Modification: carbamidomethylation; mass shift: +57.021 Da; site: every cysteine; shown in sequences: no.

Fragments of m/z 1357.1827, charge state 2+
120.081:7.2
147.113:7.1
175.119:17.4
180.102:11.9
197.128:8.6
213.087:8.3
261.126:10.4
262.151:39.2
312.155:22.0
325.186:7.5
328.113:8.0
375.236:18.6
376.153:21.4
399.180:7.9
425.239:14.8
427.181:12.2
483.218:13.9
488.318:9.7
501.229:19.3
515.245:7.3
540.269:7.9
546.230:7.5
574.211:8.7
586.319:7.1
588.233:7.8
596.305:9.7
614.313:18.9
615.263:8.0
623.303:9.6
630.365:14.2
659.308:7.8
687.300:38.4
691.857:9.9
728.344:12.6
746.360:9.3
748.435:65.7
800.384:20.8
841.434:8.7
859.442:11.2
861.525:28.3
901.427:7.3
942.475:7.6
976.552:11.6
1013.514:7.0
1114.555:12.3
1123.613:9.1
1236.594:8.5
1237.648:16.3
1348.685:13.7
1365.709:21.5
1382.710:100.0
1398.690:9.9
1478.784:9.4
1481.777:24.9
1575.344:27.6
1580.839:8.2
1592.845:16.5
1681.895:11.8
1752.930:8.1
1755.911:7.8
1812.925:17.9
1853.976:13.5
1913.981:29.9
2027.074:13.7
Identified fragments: 120.081 (Imm-F); 175.119 (y1); 197.128 (b2-CH4SO); 213.087 (DP internal); 261.126 (b2); 262.151 (y2); 312.155 (b3-CH4SO); 328.113 (DPD internal); 375.236 (y3); 376.153 (b3); 425.239 (PDVI internal); 427.181 (DPDV internal); 488.318 (y4); 588.233 (b5); 623.303 (b6-CH4SO); 659.308 (a6); 687.300 (b6); 748.435 (y6); 800.384 (b7); 861.525 (y7); 901.427 (b8); 976.552 (y8); 1123.613 (y9); 1237.648 (y10); 1365.709 (y11); 1478.784 (y12); 1592.845 (y13); 1755.911 (y14); 1812.925 (y15); 1913.981 (y16); 2027.074 (y17)
Best hit: IM(+15.99)DPDVITGYNIQNFDLPYLISR, probability 0.99
PTMs: oxidation on M2; Molecular formula: C123H189N29O38S; Calculated monoisotopic mass: 2712.3469 Da; Mass error: +1.5 ppm; Bonds covered: 19 of 22; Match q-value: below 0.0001; Species: Homo sapiens; Order not shown by the fragments: I1-M2, P4-D5, P18-Y19

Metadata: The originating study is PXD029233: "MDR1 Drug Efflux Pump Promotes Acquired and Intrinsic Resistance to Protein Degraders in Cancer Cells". This one is from Homo sapiens. Sample conditions: strain: SUM159; material: cancer cells; resistance: MZ1-resistant; extract: total proteome. Protease: trypsin. Fragmentation used: HCD.